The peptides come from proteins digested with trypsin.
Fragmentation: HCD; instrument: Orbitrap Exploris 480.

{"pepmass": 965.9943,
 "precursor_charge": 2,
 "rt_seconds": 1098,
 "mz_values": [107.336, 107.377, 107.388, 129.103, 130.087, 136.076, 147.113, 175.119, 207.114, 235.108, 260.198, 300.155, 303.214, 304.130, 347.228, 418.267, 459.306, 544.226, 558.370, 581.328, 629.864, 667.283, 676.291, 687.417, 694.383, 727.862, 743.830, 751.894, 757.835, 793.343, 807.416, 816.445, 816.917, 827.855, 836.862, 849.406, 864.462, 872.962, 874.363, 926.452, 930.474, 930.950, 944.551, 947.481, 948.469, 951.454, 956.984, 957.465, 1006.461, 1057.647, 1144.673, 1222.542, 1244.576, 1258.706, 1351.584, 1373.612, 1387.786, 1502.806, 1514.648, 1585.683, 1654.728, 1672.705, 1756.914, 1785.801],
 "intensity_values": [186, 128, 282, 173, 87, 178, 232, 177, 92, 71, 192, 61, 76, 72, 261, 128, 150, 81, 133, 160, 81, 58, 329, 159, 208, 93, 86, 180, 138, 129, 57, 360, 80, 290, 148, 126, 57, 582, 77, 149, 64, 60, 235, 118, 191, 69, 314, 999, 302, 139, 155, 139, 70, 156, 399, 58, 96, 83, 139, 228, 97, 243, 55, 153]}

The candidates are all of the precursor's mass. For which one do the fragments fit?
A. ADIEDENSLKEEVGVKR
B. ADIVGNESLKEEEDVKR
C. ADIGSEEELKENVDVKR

A fits best. The b and y ions that match come to 20 for A, 5 for B and 5 for C.

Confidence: almost certain
Fragment matches: p-NH3++ at 957.465, y15++ at 872.962, y7+ at 816.445, p-H2O++ at 956.984, y8+ at 944.551, y12++ at 694.383, y13++ at 751.894, y1+ at 175.119, y6+ at 687.417, y11+ at 1258.706, y10+ at 1144.673, y4+ at 459.306, y9+ at 1057.647, y5+ at 558.370, y13+ at 1502.806, b5+ at 544.226, y11++ at 629.864, y2+ at 303.214, b11+ at 1244.576, y16++ at 930.474, b3+ at 300.155, b12+ at 1373.612, y14-H2O++ at 807.416
Likely co-fragmented peptide: AYGGEVSRADSEEYASIK, charge 2, m/z 966.45; its peaks: y1+ at 147.113, b2+ at 235.108, y2+ at 260.198, y3+ at 347.228, y4+ at 418.267, y5+ at 581.328, y8+ at 926.452, b10+ at 1006.461, b12+ at 1222.542, b13+ at 1351.584, b14+ at 1514.648, b15+ at 1585.683, b16+ at 1672.705, b17+ at 1785.801